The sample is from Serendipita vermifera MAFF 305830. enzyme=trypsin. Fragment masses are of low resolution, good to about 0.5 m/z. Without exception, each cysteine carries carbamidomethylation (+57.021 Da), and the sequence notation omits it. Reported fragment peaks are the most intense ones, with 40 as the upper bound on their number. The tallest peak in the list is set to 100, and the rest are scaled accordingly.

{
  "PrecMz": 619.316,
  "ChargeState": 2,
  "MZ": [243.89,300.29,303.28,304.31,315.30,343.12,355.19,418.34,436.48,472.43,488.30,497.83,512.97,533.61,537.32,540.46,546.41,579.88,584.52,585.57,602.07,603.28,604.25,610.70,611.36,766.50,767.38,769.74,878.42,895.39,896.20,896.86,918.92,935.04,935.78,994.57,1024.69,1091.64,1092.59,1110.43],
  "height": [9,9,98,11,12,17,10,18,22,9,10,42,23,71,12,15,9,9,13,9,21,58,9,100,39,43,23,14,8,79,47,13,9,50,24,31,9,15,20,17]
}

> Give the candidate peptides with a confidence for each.
ATAVEYGQDRK
P(correct): 99%
Alternative assignments: none

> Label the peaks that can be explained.
303.28: y2
315.30: a4
343.12: b4
418.34: y3
472.43: b5
497.83: y8^2+
533.61: y9^2+
546.41: y4
603.28: y5
604.25: y5 M+1
610.70: prec-18^2+
766.50: y6
767.38: y6 M+1
878.42: y7-17
895.39: y7
896.20: y7 M+1
994.57: y8
1091.64: b10

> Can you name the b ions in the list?
b4, b5 and b10.